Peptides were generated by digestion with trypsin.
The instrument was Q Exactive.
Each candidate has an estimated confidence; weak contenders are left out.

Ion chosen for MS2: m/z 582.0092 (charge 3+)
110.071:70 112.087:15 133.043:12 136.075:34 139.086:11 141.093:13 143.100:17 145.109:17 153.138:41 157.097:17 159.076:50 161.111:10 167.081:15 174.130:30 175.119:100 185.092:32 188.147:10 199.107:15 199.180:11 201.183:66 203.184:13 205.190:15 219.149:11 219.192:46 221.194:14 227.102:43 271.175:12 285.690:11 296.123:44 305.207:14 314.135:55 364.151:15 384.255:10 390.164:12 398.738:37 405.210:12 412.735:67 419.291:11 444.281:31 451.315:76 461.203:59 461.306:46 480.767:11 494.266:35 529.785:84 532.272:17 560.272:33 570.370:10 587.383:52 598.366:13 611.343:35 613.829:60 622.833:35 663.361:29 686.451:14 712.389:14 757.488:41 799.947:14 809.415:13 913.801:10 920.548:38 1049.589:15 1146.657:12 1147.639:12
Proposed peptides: {"[iTRAQ8plex]-RHPEYAVSVLLR": "confident, 99%"}
Formula: C72[13C]7H130N23[15N]O20 | Theoretical neutral mass: 1743.0098 Da | Precursor mass error: -2.3 ppm | Bond coverage: 9 of 11 | From protein: Albumin (ALB, P02769) | Organism: Bos taurus | Neutral mass: 1743.006 Da | Order not fixed by the main ion series: V9-L11
Identified fragments:
y1	175.119
y5	587.383
y6	686.451
y7	757.488
y8	920.548
y9	1049.589
b1	461.306
b2	598.366
b4 2+	412.735
b5 2+	494.266
b6 2+	529.785
b8 2+	622.833
y2-NH3	271.175
y3-NH3	384.255
b8-H2O 2+	613.829
b9-H2O 2+	663.361
a2	570.370
PE-CO internal	199.107
PE internal	227.102
PEY internal	390.164
PEYA internal	461.203
PEYAV internal	560.272
H immonium	110.071
R-NH3 immonium	112.087
Y immonium	136.075